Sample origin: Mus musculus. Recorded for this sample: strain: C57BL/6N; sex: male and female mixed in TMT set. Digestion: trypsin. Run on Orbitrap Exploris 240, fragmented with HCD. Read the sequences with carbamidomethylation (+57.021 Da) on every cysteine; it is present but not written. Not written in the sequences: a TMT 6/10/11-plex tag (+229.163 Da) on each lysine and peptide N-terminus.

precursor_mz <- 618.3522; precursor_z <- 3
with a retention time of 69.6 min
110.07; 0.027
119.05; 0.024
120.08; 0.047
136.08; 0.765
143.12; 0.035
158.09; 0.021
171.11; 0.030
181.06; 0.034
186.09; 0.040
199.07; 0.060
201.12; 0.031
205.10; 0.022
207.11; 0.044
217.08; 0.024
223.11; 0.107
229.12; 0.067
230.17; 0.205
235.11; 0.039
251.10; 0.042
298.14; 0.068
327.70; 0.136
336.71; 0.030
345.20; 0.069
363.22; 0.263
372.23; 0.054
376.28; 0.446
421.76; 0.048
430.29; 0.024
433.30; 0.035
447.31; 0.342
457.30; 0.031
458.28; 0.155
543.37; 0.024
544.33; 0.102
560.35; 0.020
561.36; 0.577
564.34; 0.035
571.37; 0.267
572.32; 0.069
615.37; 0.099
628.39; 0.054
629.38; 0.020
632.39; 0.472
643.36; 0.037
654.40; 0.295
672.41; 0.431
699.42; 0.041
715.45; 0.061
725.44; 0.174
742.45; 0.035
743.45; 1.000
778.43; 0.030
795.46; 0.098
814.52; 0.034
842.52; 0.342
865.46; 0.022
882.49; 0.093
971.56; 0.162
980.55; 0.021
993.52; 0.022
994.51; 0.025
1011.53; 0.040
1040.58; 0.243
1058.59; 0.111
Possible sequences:
- DLLTAVESYANAK, probability 99%
Modifications: only the fixed ones | Elemental formula: C77[13C]8H139N17[15N]2O26 | Precursor mass error: -0.0 ppm | Backbone bonds with an ion: 12 of 12 | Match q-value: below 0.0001 | From protein: Kynurenine 3-monooxygenase (Kmo, Q91WN4) | Observed mass: 1852.035 Da | Order not shown by the fragments: none
Peak annotations: 376.28 y1, 447.31 y2, 561.36 y3, 632.39 y4, 795.46 y5, 882.49 y6, 1011.53 y7, 345.20 b1, 458.28 b2, 571.37 b3, 672.41 b4, 743.45 b5, 842.52 b6, 971.56 b7, 1058.59 b8, 544.33 y3-NH3, 615.37 y4-NH3, 778.43 y5-NH3, 865.46 y6-NH3, 993.52 y7-H2O, 994.51 y7-NH3, 654.40 b4-H2O, 725.44 b5-H2O, 1040.58 b8-H2O, 430.29 a2, 543.37 a3, 715.45 a5, 814.52 a6, 143.12 int(AV-CO), 158.09 int(AN-CO), 171.11 int(AV), 186.09 int(AN), 199.07 int(ES-H2O), 201.12 int(VE-CO), 207.11 int(YA-CO), 217.08 int(ES), 223.11 int(SY-CO), 229.12 int(VE), 235.11 int(YA), 251.10 int(SY), 136.08 immonium Y, 230.17 whole tag